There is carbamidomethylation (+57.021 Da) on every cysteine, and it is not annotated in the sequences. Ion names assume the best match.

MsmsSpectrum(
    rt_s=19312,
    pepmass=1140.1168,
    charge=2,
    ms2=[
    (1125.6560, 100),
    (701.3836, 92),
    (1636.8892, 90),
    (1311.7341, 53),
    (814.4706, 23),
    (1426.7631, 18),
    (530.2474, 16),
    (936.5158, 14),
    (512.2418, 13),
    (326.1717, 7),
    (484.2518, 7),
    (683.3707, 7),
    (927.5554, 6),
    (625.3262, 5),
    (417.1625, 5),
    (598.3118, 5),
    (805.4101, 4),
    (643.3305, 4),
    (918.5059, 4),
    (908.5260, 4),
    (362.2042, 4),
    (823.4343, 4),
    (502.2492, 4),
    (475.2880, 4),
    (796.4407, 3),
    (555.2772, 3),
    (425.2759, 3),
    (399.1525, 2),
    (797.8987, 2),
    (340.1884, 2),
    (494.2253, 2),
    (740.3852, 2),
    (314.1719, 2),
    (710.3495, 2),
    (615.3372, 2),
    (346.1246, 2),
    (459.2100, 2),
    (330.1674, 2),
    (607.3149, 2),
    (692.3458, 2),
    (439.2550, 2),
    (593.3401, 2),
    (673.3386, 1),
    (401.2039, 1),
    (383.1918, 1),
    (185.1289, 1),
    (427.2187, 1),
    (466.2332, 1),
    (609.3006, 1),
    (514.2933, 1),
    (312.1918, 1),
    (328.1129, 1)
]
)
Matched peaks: [(362.2042, "y3"), (475.2880, "y4"), (701.3836, "y6"), (814.4706, "y7"), (927.5554, "y8"), (1125.6560, "y10"), (1311.7341, "y11"), (1426.7631, "y12"), (1636.8892, "y14"), (185.1289, "b2"), (314.1719, "b3"), (530.2474, "b5"), (643.3305, "b6"), (740.3852, "b7"), (683.3707, "y6-H2O"), (512.2418, "b5-H2O"), (625.3262, "b6-H2O"), (502.2492, "a5"), (615.3372, "a6"), (312.1918, "int PTL"), (326.1717, "int DLP"), (328.1129, "int ETD-H2O"), (330.1674, "int TDL"), (340.1884, "int LPE"), (346.1246, "int ETD"), (417.1625, "int AETD"), (425.2759, "int PTLL"), (427.2187, "int TDLP"), (439.2550, "int DLPL"), (459.2100, "int ETDL"), (555.2772, "int PELSQ"), (609.3006, "int PLDWP"), (710.3495, "int PLDWPT")]
Possible sequences:
  IAETDLPLDWPTLLPELSQK	0.99
PTMs: none
Calculated monoisotopic mass: 2278.2097 Da
Precursor error: +4.1 ppm
Intensity explained: 88%
Bonds covered: 13 of 19
From protein: Importin-alpha re-exporter, putative (BN1205_056990, A0A125YW03)
Residues: 132-151
Species: Toxoplasma gondii
Neutral mass: 2278.219 Da
Order not shown by the fragments: I1-A2, T4-D5, P11-T12, P15-E16, S18-K20

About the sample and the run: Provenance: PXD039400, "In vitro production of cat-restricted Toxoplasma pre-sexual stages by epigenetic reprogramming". Organisms in this study: Homo sapiens and Toxoplasma gondii RH. The sample: strain: RH AP2XII-1 mAID / AP2XI-2 mAID; material: infected human foreskin fibroblast cells; genotype: AP2XII-1 and AP2XI-2 conditional double knockdown (auxin-inducible degron); treatment: indole-3-acetic acid (AP2 depletion); time: 48 h; medium: DMEM with 10% fetal bovine serum. The peptides come from proteins digested with trypsin. Spectrometer: Q Exactive HF.